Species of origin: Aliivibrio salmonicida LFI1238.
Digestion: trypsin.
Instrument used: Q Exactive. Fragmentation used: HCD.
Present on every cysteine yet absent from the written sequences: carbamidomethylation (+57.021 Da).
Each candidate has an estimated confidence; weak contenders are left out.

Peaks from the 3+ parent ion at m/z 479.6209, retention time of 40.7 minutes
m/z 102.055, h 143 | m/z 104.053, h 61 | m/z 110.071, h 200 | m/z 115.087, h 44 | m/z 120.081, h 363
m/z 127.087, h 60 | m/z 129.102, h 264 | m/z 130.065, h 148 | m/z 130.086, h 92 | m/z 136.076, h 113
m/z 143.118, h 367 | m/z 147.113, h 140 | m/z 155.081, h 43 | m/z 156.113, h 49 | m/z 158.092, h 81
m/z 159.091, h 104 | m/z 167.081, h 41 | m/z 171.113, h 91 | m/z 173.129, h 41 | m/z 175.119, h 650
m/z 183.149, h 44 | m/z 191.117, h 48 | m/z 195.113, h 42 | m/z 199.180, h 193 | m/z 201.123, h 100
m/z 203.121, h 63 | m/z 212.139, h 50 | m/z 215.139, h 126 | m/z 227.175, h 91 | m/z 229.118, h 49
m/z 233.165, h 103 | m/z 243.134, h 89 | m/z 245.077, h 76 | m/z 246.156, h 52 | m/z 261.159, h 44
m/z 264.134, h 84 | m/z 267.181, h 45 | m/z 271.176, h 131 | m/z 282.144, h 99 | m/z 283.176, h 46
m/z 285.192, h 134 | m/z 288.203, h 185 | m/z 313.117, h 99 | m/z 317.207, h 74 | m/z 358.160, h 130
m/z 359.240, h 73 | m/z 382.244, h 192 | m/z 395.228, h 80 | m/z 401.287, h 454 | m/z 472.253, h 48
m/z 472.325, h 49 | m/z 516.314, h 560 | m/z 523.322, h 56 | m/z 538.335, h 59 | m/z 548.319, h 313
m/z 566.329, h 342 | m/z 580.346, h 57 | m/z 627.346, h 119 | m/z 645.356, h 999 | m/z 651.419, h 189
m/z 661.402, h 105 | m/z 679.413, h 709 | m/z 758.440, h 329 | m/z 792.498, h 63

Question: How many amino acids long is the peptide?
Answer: The peptide is 13 residues long.

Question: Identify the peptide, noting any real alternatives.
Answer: KGVPPSLIEDILR - 99%

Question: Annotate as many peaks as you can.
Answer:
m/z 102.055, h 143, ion E immonium | m/z 104.053, h 61, ion ? | m/z 110.071, h 200, ion ? | m/z 115.087, h 44, ion ? | m/z 120.081, h 363, ion ?
m/z 127.087, h 60, ion ? | m/z 129.102, h 264, ion ? | m/z 130.065, h 148, ion ? | m/z 130.086, h 92, ion ? | m/z 136.076, h 113, ion ?
m/z 143.118, h 367, ion ? | m/z 147.113, h 140, ion ? | m/z 155.081, h 43, ion ? | m/z 156.113, h 49, ion ? | m/z 158.092, h 81, ion y1-NH3
m/z 159.091, h 104, ion ? | m/z 167.081, h 41, ion ? | m/z 171.113, h 91, ion ? | m/z 173.129, h 41, ion internal-SL-CO | m/z 175.119, h 650, ion y1
m/z 183.149, h 44, ion ? | m/z 191.117, h 48, ion ? | m/z 195.113, h 42, ion internal-PP | m/z 199.180, h 193, ion internal-LI-CO | m/z 201.123, h 100, ion internal-SL
m/z 203.121, h 63, ion ? | m/z 212.139, h 50, ion ? | m/z 215.139, h 126, ion internal-IE-CO | m/z 227.175, h 91, ion internal-LI | m/z 229.118, h 49, ion internal-DI
m/z 233.165, h 103, ion ? | m/z 243.134, h 89, ion internal-IE | m/z 245.077, h 76, ion internal-ED | m/z 246.156, h 52, ion ? | m/z 261.159, h 44, ion ?
m/z 264.134, h 84, ion internal-PPS-H2O | m/z 267.181, h 45, ion b3-H2O | m/z 271.176, h 131, ion y2-NH3 | m/z 282.144, h 99, ion internal-PPS | m/z 283.176, h 46, ion ?
m/z 285.192, h 134, ion b3 | m/z 288.203, h 185, ion y2 | m/z 313.117, h 99, ion ? | m/z 317.207, h 74, ion ? | m/z 358.160, h 130, ion internal-IED
m/z 359.240, h 73, ion ? | m/z 382.244, h 192, ion b4 | m/z 395.228, h 80, ion internal-PPSL | m/z 401.287, h 454, ion y3 | m/z 472.253, h 48, ion ?
m/z 472.325, h 49, ion ? | m/z 516.314, h 560, ion y4 | m/z 523.322, h 56, ion ? | m/z 538.335, h 59, ion a6 | m/z 548.319, h 313, ion b6-H2O
m/z 566.329, h 342, ion b6 | m/z 580.346, h 57, ion ? | m/z 627.346, h 119, ion y5-H2O | m/z 645.356, h 999, ion y5 | m/z 651.419, h 189, ion a7
m/z 661.402, h 105, ion b7-H2O | m/z 679.413, h 709, ion b7 | m/z 758.440, h 329, ion y6 | m/z 792.498, h 63, ion b8

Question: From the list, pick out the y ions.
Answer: y1, y2, y3, y4, y5 and y6.

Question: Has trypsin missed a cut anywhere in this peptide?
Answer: Cleavage was missed after K1, for a total of 1.

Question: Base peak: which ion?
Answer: The ion at m/z 645.356 is y5, corresponding to the last 5 residues (EDILR), charge 1+.